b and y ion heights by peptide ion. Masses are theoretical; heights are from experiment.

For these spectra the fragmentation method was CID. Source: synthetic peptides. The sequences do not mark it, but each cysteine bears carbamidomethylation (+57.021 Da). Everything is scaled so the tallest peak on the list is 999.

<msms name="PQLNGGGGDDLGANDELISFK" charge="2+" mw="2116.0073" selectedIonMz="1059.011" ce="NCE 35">
<Mz>294.181 339.203 381.213 453.246 494.297 510.267 547.280 567.289 607.381 624.310 661.335 681.331 718.849 736.424 747.360 775.870 796.358 804.381 832.892 851.451 889.913 911.385 946.455 965.494 1010.485 1024.469 1036.531 1081.491 1093.552 1152.528 1206.636 1266.571 1321.663 1381.598 1436.690 1493.712 1510.641 1550.733 1607.755 1623.724 1664.776 1736.809 1778.819 1823.841 1891.903 1970.909</Mz>
<i>2 89 395 132 187 37 3 35 208 27 4 22 66 430 45 3 472 30 51 159 20 692 186 361 58 205 229 42 941 100 999 103 680 387 132 270 150 239 247 130 387 327 334 54 219 30</i>
<ion>"y2" "b3" "y3" "b4" "y4" "b5" "y10^2" "b6" "y5" "b7" "y12^2" "b8" "y13^2" "y6" "y14^2" "y15^2" "b9" "y16^2" "y17^2" "y7" "y18^2" "b10" "y19^2" "y8" "y20^2" "b11" "y9" "b12" "y10" "b13" "y11" "b14" "y12" "b15" "y13" "y14" "b16" "y15" "y16" "b17" "y17" "b18" "y18" "b19" "y19" "b20"</ion>
</msms>

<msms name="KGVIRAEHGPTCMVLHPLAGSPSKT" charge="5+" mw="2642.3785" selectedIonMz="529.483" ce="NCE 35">
<Mz>168.100 185.464 186.124 199.642 209.143 216.626 248.160 252.157 260.142 277.692 285.192 288.653 313.211 324.172 332.182 335.193 349.202 369.877 380.714 398.276 402.900 432.245 446.580 474.772 479.908 497.769 499.923 519.277 523.299 533.606 554.311 554.377 565.957 573.823 576.299 584.964 596.312 603.846 625.414 628.663 647.336 653.838 666.357 669.366 673.664 690.036 697.343 719.358 749.377 749.381 754.457 760.420 768.892 770.405 799.905 825.434 842.114 848.431 857.473 876.942 891.516 893.964 942.490 948.537 994.532 999.032 1034.551 1045.511 1045.590 1063.062 1106.578 1107.616 1146.638 1180.104 1198.620 1206.684 1337.725 1437.709</Mz>
<i>3 37 4 15 4 112 62 21 24 15 6 11 164 6 15 35 30 37 12 33 19 446 742 322 189 113 553 732 1 44 635 635 268 294 384 419 771 368 637 20 885 200 198 999 32 402 114 255 528 528 42 455 251 100 609 992 9 12 340 53 21 53 3 8 25 4 8 3 3 1 6 18 1 1 1 2 1 1</i>
<ion>"y3^2" "b5^3" "b2" "b4^2" "b6^3" "y4^2" "y2" "b7^3" "y5^2" "b5^2" "b3" "y6^2" "b6^2" "y7^2" "y10^3" "y3" "b10^3" "y11^3" "y8^2" "b4" "y12^3" "y4" "y13^3" "b9^2" "b13^3" "y10^2" "y14^3" "y5" "b10^2" "y15^3" "y11^2" "b5" "y16^3" "b11^2" "y6" "y17^3" "b16^3" "y12^2" "b6" "b17^3" "y7" "b12^2" "b18^3" "y13^2" "y19^3" "b19^3" "y20^3" "b13^2" "y21^3" "y14^2" "b7" "y8" "b14^2" "b22^3" "y15^2" "b15^2" "b24^3" "y16^2" "y9" "y17^2" "b8" "b16^2" "b17^2" "b9" "y10" "b18^2" "b19^2" "y20^2" "b10" "b20^2" "b21^2" "y11" "b11" "y22^2" "b23^2" "y12" "y13" "b13"</ion>
</msms>

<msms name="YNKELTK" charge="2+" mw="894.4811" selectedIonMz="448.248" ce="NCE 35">
<Mz>147.113 248.160 268.129 278.114 309.695 361.245 366.716 375.195 406.208 490.287 535.251 618.382 648.335 732.425 749.383</Mz>
<i>142 137 11 249 69 218 366 57 186 273 189 999 156 308 264</i>
<ion>"y1" "y2" "b4^2" "b2" "y5^2" "y3" "y6^2" "b6^2" "b3" "y4" "b4" "y5" "b5" "y6" "b6"</ion>
</msms>

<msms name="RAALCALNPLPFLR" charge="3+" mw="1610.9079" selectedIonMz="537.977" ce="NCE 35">
<Mz>175.119 218.139 228.146 266.666 286.652 288.203 299.183 322.171 323.208 371.734 378.713 412.267 428.756 435.734 484.261 485.298 520.816 532.324 572.297 589.329 600.832 643.334 645.408 657.374 692.892 719.405 728.411 742.461 756.419 856.504 870.461 967.514 969.588 1040.625 1080.598 1324.719</Mz>
<i>18 2 60 71 21 10 43 168 17 355 464 130 316 459 396 98 34 908 94 13 16 491 107 3 26 17 5 999 296 277 285 10 9 1 16 1</i>
<ion>"y1" "y3^2" "b2" "y4^2" "b5^2" "y2" "b3" "b6^2" "y5^2" "y6^2" "b7^2" "b4" "y7^2" "b8^2" "b9^2" "y8^2" "y9^2" "y4" "b5" "b11^2" "y10^2" "b6" "y5" "y11^2" "y12^2" "b13^2" "y13^2" "y6" "b7" "y7" "b8" "b9" "y8" "y9" "b10" "b12"</ion>
</msms>

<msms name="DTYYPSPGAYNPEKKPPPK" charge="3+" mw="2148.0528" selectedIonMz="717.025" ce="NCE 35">
<Mz>217.082 341.218 380.145 412.255 438.271 543.209 566.366 599.335 634.854 640.261 663.364 694.461 727.293 755.407 792.354 803.933 823.504 856.402 881.368 885.465 904.928 920.556 952.405 966.996 1017.520 1034.599 1229.511 1268.700 1455.606</Mz>
<i>4 1 59 3 3 83 2 2 1 3 5 2 2 21 1 999 1 1 1 241 2 3 1 169 1 1 1 1 1</i>
<ion>"b2" "y3" "b3" "y7^2" "y4" "b4" "y5" "y10^2" "y11^2" "b5" "y12^2" "y6" "b6" "y14^2" "b14^2" "y15^2" "y7" "b15^2" "b8" "y16^2" "b16^2" "y8" "b9" "y17^2" "y18^2" "y9" "b11" "y11" "b13"</ion>
</msms>

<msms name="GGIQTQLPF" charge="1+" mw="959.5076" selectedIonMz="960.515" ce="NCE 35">
<Mz>356.193 376.223 457.241 504.282 585.299 605.329 698.383 733.388 795.436 846.472</Mz>
<i>4 11 16 4 83 23 999 13 38 3</i>
<ion>"b4" "y3" "b5" "y4" "b6" "y5" "b7" "y6" "b8" "y7"</ion>
</msms>

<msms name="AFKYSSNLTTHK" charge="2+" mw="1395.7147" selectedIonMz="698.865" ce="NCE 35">
<Mz>219.113 284.172 347.208 357.201 385.219 444.233 456.235 486.267 506.759 510.271 525.764 557.282 589.812 597.303 599.351 625.812 663.346 684.335 713.394 798.378 800.426 887.458 911.462 1012.510 1050.521 1113.557 1178.616 1250.616 1325.685</Mz>
<i>12 43 68 4 68 6 3 135 3 399 66 4 817 91 70 124 166 36 67 21 207 828 70 53 999 64 78 70 1</i>
<ion>"b2" "y2" "b3" "y6^2" "y3" "y8^2" "b8^2" "y4" "b9^2" "b4" "y9^2" "b10^2" "y10^2" "b5" "y5" "b11^2" "y11^2" "b6" "y6" "b7" "y7" "y8" "b8" "b9" "y9" "b10" "y10" "b11" "y11"</ion>
</msms>